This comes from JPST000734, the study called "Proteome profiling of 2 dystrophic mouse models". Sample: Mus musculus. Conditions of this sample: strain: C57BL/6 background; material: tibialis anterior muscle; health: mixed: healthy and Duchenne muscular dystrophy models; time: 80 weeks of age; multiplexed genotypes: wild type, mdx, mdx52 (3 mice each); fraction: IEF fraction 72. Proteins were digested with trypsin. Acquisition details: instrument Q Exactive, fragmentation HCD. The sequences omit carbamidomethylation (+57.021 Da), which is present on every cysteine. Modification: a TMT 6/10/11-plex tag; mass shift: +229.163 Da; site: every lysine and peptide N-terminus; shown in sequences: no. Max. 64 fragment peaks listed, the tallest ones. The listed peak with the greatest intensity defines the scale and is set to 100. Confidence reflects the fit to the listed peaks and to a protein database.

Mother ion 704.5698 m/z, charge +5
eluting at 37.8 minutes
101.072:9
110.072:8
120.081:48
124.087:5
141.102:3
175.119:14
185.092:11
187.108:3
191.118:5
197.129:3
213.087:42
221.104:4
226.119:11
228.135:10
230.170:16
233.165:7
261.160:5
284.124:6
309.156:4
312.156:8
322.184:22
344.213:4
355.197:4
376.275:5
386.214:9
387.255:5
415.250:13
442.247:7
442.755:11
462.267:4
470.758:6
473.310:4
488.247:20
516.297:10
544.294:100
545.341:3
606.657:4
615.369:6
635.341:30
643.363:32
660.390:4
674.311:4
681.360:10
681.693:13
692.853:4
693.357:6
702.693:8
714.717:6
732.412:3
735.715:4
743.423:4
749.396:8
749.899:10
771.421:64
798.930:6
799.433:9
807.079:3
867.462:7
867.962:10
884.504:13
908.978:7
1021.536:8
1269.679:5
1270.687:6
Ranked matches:
* GGAEVQIFAPDVPQM(+15.99)HVIDHTKGEPSER (near certain, 99%)
PTMs: oxidation on M15; Calculated mass: 3517.8029 Da; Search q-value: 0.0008; Stretches of unproven order: G1-G2, F8-D11, P13-M15, H20-K22, G23-E24, P25-E27
Peak annotations: 101.072 Q immonium | 110.072 H immonium | 120.081 F immonium | 175.119 y1+ | 185.092 int. PS | 197.129 int. VP | 213.087 int. PD | 226.119 int. PQ | 228.135 int. VQ | 230.170 whole tag | 233.165 int. IF-CO | 261.160 int. IF | 284.124 int. APD | 312.156 int. PDV | 344.213 b2+ | 387.255 a3+ | 415.250 b3+ | 488.247 y4+ | 516.297 a4+ | 544.294 b4+ | 615.369 a5+ | 635.341 y9++ | 643.363 b5+ | 674.311 y6+ | 692.853 y10++ | 693.357 y10++ 13C | 702.693 y16+++ | 735.715 y17+++ | 743.423 a6+ | 749.396 y11++ | 749.899 y11++ 13C | 771.421 b6+ | 798.930 y12++ | 799.433 y12++ 13C | 867.462 y13++ | 867.962 y13++ 13C | 884.504 b7+ | 1269.679 y9+ | 1270.687 y9+ 13C